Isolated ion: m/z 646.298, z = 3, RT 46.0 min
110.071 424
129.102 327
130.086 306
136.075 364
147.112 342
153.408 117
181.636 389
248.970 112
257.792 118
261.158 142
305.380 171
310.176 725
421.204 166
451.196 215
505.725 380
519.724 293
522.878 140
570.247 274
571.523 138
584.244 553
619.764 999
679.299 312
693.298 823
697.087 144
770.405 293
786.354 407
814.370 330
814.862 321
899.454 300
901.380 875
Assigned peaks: 147.112 (y1 +K) | 310.176 (y2 +Y) | 770.405 (y6) | 899.454 (y7 +E) | 786.354 (b6) | 901.380 (b7 +D) | 451.196 (b7++) | 519.724 (b8++ +H) | 584.244 (b9++ +E) | 619.764 (b10++ +A) | 693.298 (b11++ +F) | 129.102 (y1-H2O) | 130.086 (y1-NH3) | 421.204 (y3-H2O) | 261.158 (int. FI) | 110.071 (imm. H) | 136.075 (imm. Y)
Candidate: HRFETDDHEAFIEYK
Match confidence: very high
Runners-up: nothing close
Formula: C87H121N23O28
Explained intensity: 72%
Bonds covered: 8 of 14

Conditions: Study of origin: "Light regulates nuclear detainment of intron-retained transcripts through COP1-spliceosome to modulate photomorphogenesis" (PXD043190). The sample was taken from Arabidopsis thaliana. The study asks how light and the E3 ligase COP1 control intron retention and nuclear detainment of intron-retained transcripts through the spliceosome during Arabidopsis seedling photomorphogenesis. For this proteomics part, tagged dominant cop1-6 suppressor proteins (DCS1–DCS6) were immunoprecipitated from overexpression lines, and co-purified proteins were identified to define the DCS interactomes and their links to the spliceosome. Protease used: trypsin. Mass spectrometer: Orbitrap Fusion. Fragmentation method: HCD.